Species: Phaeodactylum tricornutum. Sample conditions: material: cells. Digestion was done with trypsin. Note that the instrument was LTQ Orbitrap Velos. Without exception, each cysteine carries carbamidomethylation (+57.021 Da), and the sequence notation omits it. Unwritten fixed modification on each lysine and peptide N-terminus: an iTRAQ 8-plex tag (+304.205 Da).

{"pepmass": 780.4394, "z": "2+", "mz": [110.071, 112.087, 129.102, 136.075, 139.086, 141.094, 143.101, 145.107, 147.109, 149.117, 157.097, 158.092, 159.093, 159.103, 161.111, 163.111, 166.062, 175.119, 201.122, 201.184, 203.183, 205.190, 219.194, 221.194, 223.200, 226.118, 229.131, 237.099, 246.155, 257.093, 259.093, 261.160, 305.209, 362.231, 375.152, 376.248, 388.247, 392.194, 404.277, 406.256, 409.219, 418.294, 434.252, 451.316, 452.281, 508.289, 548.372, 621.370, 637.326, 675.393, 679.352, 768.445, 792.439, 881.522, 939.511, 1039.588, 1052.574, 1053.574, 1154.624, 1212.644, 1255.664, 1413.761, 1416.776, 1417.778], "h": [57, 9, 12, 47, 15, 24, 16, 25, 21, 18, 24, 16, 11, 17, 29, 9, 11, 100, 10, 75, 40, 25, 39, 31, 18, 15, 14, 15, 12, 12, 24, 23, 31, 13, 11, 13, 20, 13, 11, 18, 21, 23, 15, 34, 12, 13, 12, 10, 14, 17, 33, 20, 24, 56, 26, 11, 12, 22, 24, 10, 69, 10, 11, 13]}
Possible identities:
1. TTGDIFLVYAR - 0.99
Mods: only the fixed ones | Molecular formula: C65[13C]7H114N17[15N]O20 | Monoisotopic mass: 1558.8662 Da | Error: -1.2 ppm | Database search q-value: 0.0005 | Protein: Isovaleryl-CoA dehydrogenase (PTTT1_LOCUS15272, A0A8J9X2M9) | Protein's organism: Phaeodactylum tricornutum | Observed mass: 1558.864 Da | Residues whose order the peaks leave open: G3-D4
Marked peaks: {"y1": 175.119, "y7": 881.522, "imm. Y": 136.075, "b4": 679.352, "b6": 939.511, "b5": 792.439, "y10": 1154.624, "y9": 1053.574, "y3": 409.219, "y6": 768.445, "b1": 406.256, "y1-NH3": 158.092, "y2-NH3": 229.131, "y4": 508.289, "y3-NH3": 392.194, "b7": 1052.574, "y2": 246.155, "y5": 621.370, "imm. R-NH3": 112.087}